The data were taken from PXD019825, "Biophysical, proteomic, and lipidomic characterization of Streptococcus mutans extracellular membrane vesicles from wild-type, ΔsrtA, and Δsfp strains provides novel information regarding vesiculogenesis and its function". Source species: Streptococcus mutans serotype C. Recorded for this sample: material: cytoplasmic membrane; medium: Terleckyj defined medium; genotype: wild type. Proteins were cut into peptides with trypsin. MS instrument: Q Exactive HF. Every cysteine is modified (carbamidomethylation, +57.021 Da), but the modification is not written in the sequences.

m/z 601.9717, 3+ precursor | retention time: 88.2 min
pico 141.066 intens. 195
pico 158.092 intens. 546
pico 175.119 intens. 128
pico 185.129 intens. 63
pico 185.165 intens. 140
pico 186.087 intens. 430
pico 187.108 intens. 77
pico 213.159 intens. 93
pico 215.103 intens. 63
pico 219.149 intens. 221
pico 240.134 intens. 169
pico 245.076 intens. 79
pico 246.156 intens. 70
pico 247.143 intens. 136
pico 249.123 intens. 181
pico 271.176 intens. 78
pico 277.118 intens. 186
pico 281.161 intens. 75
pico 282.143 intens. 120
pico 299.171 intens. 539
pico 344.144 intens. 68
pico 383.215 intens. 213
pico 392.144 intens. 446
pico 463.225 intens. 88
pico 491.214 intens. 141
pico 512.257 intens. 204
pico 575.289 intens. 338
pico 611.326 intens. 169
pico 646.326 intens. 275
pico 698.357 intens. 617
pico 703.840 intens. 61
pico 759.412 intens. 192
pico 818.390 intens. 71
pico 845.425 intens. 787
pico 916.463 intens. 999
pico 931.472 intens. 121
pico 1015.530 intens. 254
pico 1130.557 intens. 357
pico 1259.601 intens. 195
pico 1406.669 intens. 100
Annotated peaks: y1 +R (175.119), y2 +A (246.156), y3 +H (383.215), y4 +E (512.257), y5 +V (611.326), y6 +S (698.357), y7 +F (845.425), y8 +A (916.463), y9 +V (1015.530), y10 +D (1130.557), y11 +E (1259.601), y12 +F (1406.669), y12^2 (703.840), b2 +NA (186.087), b3 +L (299.171), b3-H2O (281.161), b3-NH3 (282.143), a2 (158.092), a3 (271.176), int(AL) (185.129), int(LV-CO) (185.165), int(SV) (187.108), int(LV) (213.159), int(DV) (215.103), int(VF-CO) (219.149), int(ED) (245.076), int(VF) (247.143), int(FE-CO) (249.123), int(FE) (277.118), int(EDV) (344.144), int(FED) (392.144), int(VFED) (491.214)
Suggested sequence: NALVFEDVAFSVEHAR (99%)
Modifications: none
Precursor error: -1.0 ppm
Share of listed intensity explained: 84%
Bond coverage: 14 of 15
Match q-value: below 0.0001
Protein match: Isoleucine--tRNA ligase (ileS, Q8DVD3)
Protein positions: 869-884